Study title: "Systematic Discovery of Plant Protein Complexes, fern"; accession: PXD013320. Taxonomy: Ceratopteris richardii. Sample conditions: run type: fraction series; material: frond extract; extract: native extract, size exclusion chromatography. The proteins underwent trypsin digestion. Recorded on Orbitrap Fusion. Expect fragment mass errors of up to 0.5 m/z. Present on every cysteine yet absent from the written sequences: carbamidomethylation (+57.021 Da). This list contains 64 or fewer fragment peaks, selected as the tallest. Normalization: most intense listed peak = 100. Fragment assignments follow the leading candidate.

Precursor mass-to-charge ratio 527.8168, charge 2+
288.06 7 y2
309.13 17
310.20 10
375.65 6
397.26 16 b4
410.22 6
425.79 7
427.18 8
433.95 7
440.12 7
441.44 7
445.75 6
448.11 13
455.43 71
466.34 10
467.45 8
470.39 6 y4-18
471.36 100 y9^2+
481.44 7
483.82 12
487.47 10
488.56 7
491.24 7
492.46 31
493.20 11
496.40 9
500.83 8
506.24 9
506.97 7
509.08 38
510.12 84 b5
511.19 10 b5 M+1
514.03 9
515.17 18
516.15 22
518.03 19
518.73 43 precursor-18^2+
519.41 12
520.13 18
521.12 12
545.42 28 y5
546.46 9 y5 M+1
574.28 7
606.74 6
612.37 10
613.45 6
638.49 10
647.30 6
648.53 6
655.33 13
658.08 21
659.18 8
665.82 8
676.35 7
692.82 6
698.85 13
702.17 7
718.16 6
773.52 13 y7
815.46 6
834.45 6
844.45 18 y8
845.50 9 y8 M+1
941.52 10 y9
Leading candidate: LPADLGLSIR (99%)
Modifications: none | Theoretical neutral mass: 1053.6182 Da | Mass error: +0.8 ppm | Matched intensity: 37% | Source protein: Glycosyltransferase (KP509_25G075000, A0A8T2RUH3) | Protein positions: 53-62 | Taxon: Ceratopteris richardii | Measured neutral mass: 1053.619 Da